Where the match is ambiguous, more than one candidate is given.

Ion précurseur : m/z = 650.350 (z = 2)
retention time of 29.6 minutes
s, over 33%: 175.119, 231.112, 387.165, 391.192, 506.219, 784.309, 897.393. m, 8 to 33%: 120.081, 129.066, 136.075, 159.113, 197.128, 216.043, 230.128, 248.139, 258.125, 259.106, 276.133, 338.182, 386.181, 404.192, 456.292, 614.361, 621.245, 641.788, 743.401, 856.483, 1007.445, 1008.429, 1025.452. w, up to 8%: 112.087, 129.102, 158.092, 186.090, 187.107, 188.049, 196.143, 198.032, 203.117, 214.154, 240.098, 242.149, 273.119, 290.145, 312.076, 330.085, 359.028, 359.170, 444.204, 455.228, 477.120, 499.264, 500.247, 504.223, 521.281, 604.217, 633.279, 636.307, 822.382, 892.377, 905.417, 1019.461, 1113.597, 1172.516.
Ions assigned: {"immonium R-NH3": 112.087, "y1-NH3": 158.092, "a2": 159.113, "y1": 175.119, "b2": 187.107, "b4": 444.204, "y4": 456.292, "y6": 614.361, "y7": 743.401, "y8": 856.483, "y10": 1113.597}
Match: SVEQLEGTPIAR
Confidence in the match: 55%

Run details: Protease for the digest: trypsin. Which instrument and fragmentation? Q Exactive and HCD.